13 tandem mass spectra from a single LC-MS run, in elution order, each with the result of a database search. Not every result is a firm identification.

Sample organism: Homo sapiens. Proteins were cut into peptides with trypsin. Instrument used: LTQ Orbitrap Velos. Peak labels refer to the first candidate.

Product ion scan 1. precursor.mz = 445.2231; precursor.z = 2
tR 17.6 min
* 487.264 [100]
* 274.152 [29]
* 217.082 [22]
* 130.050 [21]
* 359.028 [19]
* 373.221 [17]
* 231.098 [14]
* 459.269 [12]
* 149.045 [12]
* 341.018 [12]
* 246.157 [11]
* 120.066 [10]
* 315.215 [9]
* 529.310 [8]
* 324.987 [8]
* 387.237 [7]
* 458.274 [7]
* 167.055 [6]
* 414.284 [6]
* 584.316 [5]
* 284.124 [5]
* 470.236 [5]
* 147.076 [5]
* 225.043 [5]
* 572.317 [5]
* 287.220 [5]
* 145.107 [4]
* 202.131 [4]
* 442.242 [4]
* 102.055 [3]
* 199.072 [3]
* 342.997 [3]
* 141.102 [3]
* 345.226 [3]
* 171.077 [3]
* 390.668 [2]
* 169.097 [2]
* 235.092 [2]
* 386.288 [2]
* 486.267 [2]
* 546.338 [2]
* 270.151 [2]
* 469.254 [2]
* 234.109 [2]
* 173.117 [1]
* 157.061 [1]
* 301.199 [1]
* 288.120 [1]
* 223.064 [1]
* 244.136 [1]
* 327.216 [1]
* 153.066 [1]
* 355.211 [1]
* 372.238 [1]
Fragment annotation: 120.066 -> y1; 235.092 -> y2; 274.152 -> b1; 373.221 -> b2; 487.264 -> b3; 584.316 -> b4; 102.055 -> y1-H2O; 217.082 -> y2-H2O; 288.120 -> y3-H2O; 355.211 -> b2-H2O; 469.254 -> b3-H2O; 470.236 -> b3-NH3; 246.157 -> a1; 345.226 -> a2; 459.269 -> a3; 141.102 -> PA-CO internal; 169.097 -> PA internal; 284.124 -> PAD internal
Assignment: (+144.10)-EVNPADT
Probability: 0.99

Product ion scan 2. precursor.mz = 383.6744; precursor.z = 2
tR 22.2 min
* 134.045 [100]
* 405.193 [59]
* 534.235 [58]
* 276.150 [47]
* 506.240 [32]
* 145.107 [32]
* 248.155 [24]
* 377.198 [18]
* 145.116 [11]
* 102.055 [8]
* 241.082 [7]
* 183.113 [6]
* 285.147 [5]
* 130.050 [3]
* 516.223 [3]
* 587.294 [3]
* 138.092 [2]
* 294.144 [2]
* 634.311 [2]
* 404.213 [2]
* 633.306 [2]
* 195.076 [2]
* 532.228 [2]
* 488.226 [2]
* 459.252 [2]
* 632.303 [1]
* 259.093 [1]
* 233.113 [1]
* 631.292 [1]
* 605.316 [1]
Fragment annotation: -
Assignment: none found

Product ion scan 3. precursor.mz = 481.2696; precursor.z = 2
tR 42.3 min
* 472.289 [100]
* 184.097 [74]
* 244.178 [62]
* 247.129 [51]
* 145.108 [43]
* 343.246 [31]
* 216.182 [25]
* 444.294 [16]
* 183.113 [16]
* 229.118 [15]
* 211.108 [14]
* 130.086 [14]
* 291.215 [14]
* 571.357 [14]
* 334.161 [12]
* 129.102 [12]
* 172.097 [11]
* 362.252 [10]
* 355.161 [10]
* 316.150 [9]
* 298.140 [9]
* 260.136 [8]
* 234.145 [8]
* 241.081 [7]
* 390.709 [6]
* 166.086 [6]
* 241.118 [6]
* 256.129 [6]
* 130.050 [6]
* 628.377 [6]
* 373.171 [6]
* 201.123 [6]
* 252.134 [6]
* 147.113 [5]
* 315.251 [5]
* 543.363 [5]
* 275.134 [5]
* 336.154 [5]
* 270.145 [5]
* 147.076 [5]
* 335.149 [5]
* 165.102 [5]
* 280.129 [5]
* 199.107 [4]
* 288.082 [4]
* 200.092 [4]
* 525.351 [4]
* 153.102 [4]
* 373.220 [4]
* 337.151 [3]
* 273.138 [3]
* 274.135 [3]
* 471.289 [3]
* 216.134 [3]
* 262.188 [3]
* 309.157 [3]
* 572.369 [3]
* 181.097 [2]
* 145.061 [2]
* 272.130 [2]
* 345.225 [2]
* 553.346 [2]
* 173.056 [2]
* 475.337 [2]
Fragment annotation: -
Assignment: no peptide assigned

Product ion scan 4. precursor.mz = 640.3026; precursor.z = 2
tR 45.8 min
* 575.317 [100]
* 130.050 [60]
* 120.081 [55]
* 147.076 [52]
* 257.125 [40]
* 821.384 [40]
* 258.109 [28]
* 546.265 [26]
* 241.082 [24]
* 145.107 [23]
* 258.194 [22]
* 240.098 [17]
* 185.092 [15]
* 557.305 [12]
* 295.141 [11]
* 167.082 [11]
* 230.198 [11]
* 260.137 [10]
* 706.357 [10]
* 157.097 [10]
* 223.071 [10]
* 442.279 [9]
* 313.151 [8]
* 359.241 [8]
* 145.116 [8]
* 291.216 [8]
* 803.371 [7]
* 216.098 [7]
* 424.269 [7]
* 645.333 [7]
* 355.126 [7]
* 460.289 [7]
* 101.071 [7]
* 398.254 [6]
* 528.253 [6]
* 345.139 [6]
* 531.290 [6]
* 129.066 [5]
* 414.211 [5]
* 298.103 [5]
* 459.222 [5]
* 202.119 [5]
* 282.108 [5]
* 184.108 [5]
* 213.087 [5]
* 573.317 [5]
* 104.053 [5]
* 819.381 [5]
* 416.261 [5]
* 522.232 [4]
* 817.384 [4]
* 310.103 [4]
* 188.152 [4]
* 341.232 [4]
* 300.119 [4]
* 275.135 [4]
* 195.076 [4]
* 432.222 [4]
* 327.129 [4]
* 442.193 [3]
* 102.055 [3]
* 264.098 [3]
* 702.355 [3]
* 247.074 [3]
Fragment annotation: 147.076 -> y1; 275.135 -> y2; 459.222 -> y4; 258.194 -> b1; 359.241 -> b2; 460.289 -> b3; 575.317 -> b4; 706.357 -> b5; 821.384 -> b6; 129.066 -> y1-H2O; 130.050 -> y1-NH3; 257.125 -> y2-H2O; 258.109 -> y2-NH3; 345.139 -> y3-NH3; 442.193 -> y4-NH3; 341.232 -> b2-H2O; 442.279 -> b3-H2O; 557.305 -> b4-H2O; 803.371 -> b6-H2O; 230.198 -> a1; 157.097 -> PS-CO internal; 167.082 -> PS-H2O internal; 185.092 -> PS internal; 213.087 -> DP internal; 216.098 -> SQ internal; 247.074 -> DM internal; 282.108 -> DPS-H2O internal; 295.141 -> PSQ-H2O internal; 300.119 -> DPS internal; 313.151 -> PSQ internal; 101.071 -> imm(Q); 104.053 -> imm(M)
Assignment: (+144.10)-LTTDMDPSQQ
Probability: 0.99

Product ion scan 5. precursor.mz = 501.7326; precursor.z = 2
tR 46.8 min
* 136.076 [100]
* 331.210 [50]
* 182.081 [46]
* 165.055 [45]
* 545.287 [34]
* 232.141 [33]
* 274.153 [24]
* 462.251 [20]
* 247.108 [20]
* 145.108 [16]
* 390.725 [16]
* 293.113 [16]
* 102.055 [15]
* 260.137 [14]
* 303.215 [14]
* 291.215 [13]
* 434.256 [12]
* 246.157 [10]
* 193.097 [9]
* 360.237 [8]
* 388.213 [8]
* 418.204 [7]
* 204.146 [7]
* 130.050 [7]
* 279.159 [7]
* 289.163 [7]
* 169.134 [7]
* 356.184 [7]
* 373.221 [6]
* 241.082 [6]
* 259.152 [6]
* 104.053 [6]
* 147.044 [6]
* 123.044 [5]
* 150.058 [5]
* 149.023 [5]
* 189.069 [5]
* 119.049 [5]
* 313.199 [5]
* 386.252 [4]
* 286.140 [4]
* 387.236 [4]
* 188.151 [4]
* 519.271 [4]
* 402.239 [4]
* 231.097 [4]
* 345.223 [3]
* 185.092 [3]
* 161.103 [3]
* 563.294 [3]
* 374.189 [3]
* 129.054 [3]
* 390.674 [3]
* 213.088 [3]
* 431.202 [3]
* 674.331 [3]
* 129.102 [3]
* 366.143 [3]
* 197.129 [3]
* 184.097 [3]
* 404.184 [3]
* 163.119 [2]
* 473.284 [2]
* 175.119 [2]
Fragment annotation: -
Assignment: unidentified

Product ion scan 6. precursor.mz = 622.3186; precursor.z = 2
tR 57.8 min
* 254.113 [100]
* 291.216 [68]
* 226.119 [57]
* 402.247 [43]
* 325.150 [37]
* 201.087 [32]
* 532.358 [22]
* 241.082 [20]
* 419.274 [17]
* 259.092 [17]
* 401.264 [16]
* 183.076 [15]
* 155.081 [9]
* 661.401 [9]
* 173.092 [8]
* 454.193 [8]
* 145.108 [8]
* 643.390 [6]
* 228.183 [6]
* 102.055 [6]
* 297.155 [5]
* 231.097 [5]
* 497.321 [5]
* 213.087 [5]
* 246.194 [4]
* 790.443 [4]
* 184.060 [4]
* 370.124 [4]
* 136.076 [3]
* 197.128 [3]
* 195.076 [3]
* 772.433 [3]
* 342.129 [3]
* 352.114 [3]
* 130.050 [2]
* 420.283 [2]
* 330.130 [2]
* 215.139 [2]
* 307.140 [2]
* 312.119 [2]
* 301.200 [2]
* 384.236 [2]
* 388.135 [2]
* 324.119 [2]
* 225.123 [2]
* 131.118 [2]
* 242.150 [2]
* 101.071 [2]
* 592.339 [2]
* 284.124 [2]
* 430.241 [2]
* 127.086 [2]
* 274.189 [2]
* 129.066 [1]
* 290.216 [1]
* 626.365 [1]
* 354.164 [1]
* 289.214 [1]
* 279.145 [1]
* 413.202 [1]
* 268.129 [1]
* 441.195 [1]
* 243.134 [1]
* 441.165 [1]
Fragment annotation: -
Assignment: unknown

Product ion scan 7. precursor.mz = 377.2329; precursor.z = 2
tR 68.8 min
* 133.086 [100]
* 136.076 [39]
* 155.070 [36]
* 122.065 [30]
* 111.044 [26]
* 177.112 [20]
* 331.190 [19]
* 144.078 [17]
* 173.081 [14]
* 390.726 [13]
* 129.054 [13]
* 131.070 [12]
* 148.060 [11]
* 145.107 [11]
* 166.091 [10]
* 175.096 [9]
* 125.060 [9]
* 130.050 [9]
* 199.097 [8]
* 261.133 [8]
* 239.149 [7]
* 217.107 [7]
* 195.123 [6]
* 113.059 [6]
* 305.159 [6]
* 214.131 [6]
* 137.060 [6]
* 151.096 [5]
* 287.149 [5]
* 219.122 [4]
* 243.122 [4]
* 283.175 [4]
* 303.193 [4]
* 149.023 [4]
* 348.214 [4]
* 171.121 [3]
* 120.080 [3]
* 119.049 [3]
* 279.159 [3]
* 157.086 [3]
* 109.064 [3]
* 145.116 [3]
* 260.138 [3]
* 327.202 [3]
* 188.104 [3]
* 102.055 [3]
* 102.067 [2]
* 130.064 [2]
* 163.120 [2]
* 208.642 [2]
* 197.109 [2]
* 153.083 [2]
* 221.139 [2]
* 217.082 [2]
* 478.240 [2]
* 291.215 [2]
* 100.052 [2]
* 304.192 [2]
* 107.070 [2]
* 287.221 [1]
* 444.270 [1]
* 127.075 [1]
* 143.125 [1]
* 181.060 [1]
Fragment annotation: -
Assignment: no peptide assigned

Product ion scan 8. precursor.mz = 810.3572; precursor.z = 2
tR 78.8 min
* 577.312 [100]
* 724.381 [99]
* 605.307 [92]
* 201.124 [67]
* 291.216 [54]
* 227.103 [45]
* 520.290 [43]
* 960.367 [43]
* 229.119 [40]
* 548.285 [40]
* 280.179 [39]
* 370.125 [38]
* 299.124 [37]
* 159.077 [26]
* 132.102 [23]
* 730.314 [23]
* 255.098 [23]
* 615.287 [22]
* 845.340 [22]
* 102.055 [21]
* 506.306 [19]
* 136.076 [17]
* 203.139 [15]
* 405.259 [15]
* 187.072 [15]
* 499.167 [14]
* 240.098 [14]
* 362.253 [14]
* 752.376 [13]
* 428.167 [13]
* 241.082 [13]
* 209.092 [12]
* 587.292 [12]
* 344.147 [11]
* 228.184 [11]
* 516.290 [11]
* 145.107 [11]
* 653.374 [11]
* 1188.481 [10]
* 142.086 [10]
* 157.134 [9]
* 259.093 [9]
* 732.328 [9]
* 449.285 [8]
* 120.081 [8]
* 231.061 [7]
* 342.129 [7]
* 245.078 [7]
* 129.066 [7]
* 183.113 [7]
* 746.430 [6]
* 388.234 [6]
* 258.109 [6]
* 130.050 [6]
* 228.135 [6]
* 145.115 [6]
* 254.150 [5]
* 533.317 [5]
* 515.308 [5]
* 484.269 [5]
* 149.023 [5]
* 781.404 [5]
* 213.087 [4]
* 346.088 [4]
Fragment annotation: -
Assignment: no confident match

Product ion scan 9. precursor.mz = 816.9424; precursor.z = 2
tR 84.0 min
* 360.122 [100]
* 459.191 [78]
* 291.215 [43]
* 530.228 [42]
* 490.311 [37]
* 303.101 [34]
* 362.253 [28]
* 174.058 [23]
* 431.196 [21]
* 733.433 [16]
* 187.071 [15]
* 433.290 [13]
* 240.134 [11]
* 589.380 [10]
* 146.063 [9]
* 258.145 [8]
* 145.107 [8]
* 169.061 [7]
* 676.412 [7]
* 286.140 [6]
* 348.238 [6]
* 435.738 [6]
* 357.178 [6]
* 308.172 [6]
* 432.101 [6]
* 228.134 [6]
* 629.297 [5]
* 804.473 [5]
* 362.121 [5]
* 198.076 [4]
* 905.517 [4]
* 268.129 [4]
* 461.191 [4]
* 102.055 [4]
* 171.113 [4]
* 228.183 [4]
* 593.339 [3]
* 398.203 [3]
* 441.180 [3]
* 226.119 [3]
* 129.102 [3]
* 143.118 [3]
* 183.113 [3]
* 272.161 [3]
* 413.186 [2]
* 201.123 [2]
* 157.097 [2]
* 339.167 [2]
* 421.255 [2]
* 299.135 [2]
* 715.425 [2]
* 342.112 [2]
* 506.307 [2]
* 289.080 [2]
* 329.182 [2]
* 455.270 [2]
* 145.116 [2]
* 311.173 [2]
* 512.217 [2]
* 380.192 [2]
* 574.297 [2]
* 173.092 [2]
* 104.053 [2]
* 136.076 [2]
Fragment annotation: 291.215 -> y1; 362.253 -> y2; 433.290 -> y3; 490.311 -> y4; 589.380 -> y5; 676.412 -> y6; 733.433 -> y7; 804.473 -> y8; 905.517 -> y9; 174.058 -> b1; 303.101 -> b2; 360.122 -> b3; 459.191 -> b4; 530.228 -> b5; 629.297 -> b6; 715.425 -> y7-H2O; 342.112 -> b3-H2O; 441.180 -> b4-H2O; 512.217 -> b5-H2O; 146.063 -> a1; 431.196 -> a4; 129.102 -> GV-CO internal; 143.118 -> VA-CO internal; 157.097 -> GV internal; 169.061 -> EG-H2O internal; 171.113 -> VA internal; 173.092 -> TA internal; 183.113 -> VT-H2O internal; 187.071 -> EG internal; 201.123 -> VT internal; 228.134 -> GVA internal; 268.129 -> EGV-H2O internal; 272.161 -> VTA internal; 286.140 -> EGV internal; 329.182 -> VTAG internal; 357.178 -> EGVA internal; 102.055 -> imm(E); 104.053 -> imm(M)
Assignment: (+42.01)-MEGVAVVTAGSVGAAK(+144.10)
Probability: 0.99

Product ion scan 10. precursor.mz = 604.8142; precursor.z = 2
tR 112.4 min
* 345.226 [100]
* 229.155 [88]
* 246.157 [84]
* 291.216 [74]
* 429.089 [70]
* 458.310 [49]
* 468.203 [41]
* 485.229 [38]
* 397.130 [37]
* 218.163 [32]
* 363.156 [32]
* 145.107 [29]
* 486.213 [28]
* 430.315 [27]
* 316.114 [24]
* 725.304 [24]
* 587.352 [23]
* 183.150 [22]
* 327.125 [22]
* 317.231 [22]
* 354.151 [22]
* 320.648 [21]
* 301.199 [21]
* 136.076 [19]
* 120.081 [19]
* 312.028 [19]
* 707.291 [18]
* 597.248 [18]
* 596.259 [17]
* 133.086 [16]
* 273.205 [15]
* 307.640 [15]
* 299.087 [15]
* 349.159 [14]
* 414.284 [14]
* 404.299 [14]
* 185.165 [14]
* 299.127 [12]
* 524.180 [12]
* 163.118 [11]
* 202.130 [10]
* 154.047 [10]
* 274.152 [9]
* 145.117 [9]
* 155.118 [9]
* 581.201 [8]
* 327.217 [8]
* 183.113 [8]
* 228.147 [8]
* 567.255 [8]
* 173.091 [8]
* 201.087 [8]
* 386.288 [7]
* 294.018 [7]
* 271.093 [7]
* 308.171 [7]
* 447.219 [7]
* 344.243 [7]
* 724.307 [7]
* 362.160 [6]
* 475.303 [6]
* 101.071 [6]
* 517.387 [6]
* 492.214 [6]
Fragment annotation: -
Assignment: none found

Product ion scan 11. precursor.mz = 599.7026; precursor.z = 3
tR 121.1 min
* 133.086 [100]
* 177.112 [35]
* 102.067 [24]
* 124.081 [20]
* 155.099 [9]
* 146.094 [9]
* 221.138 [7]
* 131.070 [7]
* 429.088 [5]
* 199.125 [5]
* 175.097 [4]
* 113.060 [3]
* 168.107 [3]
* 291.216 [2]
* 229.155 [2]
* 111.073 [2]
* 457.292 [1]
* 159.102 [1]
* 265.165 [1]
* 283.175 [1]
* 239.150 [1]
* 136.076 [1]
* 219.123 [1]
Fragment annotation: -
Assignment: unassigned

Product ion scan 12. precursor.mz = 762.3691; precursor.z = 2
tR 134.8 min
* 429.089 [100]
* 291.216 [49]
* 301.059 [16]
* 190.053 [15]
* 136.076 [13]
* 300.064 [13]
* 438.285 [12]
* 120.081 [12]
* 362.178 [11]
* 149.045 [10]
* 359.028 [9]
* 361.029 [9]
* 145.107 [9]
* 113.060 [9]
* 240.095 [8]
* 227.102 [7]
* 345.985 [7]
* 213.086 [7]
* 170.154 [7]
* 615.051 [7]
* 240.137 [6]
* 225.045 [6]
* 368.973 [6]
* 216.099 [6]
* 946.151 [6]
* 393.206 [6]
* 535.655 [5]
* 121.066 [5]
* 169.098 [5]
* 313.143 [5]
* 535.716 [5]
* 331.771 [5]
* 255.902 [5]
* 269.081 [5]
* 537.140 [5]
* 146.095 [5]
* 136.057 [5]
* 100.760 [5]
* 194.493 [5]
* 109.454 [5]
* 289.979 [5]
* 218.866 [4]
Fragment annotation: -
Assignment: unidentified

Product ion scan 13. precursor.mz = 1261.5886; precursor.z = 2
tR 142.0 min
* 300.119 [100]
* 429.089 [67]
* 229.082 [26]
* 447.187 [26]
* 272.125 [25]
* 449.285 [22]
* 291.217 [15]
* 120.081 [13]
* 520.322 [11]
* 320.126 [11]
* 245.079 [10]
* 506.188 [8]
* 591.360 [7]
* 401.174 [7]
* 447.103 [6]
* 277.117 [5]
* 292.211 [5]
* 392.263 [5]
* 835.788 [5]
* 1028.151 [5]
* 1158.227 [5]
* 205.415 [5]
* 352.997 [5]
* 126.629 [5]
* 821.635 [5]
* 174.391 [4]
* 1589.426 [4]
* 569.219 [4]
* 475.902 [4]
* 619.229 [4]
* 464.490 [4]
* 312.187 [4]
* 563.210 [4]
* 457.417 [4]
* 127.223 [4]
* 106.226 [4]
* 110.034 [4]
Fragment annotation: 291.217 -> y1; 392.263 -> y2; 449.285 -> y3; 520.322 -> y4; 591.360 -> y5; 229.082 -> b2; 300.119 -> b3; 447.187 -> b4; 272.125 -> a3; 245.079 -> DE internal; 277.117 -> FE internal; 320.126 -> FGD internal; 120.081 -> imm(F)
Assignment: (+42.01)-ADAFGDELFSVFEGDSTTAAGTK(+144.10)
Probability: 0.90